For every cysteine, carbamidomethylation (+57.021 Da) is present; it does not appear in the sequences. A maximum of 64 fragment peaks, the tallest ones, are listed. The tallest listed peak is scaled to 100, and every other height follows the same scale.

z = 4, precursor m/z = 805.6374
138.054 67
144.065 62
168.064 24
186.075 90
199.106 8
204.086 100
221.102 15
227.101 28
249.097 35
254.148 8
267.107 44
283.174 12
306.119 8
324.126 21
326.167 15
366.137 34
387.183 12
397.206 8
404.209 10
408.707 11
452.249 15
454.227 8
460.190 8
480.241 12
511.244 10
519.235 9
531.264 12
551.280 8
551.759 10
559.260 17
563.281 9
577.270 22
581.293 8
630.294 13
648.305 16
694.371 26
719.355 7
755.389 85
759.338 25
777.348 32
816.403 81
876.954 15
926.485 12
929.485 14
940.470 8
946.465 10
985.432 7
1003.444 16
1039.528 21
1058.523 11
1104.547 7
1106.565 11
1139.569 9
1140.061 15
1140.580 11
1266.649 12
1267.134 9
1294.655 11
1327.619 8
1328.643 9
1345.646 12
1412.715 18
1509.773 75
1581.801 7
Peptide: none found
Neutral mass: 3218.520 Da

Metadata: Taxon: Homo sapiens. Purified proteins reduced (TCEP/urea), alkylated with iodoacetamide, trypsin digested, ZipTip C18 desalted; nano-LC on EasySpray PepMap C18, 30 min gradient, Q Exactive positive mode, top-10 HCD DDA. The sample: strain: HEK293T; material: recombinant protein purified from conditioned medium; genotype: wild type; protein: LTBP1. Digested with trypsin. The measurements used Q Exactive as the mass spectrometer and HCD for fragmentation.